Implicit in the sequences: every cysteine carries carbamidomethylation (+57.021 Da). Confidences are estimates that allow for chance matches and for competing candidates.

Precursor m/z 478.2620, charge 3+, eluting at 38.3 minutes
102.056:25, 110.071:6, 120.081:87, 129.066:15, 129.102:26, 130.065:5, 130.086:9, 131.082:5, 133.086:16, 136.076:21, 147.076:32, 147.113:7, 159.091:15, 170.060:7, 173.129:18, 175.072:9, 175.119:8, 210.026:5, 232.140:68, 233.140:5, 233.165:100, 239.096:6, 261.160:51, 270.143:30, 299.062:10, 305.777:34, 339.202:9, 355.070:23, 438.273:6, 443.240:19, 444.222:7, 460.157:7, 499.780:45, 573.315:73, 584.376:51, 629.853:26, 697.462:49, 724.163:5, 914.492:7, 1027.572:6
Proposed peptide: SSLFLWVRPN(deam)GR
How sure: strong, 90%
Molecular formula: C66H101N19O17
Monoisotopic mass: 1431.7623 Da
Mass error: +1.3 ppm
Backbone bonds with an ion: 7 of 11
Source protein: Platelet glycoprotein Ib alpha chain (GP1BA, P07359)
Observed mass: 1431.764 Da
Labelled peaks:
y1 +R	175.12
y2 +G	232.14
y4 +PN(deam)	444.22
y7++ +WVR	443.24
y8++ +L	499.78
y9++ +F	573.32
y10++ +L	629.85
b2 +SS	175.07
b3-H2O	270.14
a2	147.08
LF-CO internal	233.17
LF internal	261.16
immonium F	120.08
immonium W	159.09

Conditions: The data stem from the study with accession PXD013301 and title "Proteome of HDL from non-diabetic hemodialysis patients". Species of origin: Homo sapiens. Sample conditions: material: HDL from plasma; clinical group: hemodialysis, non-diabetic. The peptides result from digestion with trypsin. Data were collected on Q Exactive.